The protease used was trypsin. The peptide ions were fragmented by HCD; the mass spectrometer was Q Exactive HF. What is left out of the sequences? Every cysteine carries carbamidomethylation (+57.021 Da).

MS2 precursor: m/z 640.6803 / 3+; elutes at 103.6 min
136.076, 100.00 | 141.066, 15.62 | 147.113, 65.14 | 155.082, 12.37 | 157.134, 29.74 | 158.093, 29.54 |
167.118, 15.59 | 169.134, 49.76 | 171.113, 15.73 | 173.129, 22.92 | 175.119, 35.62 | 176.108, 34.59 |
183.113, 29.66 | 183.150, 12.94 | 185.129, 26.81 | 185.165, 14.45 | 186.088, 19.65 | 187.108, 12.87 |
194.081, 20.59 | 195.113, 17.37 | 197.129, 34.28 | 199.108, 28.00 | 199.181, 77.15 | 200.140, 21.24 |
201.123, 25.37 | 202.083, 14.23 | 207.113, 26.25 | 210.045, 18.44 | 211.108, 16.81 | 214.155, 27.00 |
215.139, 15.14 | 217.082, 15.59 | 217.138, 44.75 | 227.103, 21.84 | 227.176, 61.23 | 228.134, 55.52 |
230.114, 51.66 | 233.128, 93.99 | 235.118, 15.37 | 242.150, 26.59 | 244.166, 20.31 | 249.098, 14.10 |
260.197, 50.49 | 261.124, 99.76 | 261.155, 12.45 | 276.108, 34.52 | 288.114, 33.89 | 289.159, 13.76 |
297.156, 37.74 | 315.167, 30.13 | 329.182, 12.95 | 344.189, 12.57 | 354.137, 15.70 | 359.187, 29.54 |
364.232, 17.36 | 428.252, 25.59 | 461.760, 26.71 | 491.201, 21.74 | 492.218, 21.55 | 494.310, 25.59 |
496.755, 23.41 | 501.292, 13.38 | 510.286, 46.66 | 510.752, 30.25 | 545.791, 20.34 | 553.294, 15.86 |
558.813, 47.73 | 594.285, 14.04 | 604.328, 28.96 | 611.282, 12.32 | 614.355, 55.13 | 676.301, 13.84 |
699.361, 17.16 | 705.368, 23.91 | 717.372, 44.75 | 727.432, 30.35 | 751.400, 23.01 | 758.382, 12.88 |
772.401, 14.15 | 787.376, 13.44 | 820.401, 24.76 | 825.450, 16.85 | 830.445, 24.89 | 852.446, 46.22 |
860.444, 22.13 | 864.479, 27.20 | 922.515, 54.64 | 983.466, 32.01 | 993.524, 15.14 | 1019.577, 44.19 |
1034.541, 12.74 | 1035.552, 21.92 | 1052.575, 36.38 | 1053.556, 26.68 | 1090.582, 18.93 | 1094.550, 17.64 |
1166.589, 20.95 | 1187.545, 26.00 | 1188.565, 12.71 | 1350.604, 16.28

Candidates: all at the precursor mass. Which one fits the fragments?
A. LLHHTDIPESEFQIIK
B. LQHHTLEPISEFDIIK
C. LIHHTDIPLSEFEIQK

A (LLHHTDIPESEFQIIK).

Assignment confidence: secure, 99%
Assigned peaks: y1 = 147.113; a2 = 199.181; b2 = 227.176; y2 = 260.197; b6++ = 359.187; b3 = 364.232; b4 = 501.292; y9++ = 545.791; b6-H2O = 699.361; b6 = 717.372; b7 = 830.445; y7 = 864.479; y8 = 993.524; y9 = 1090.582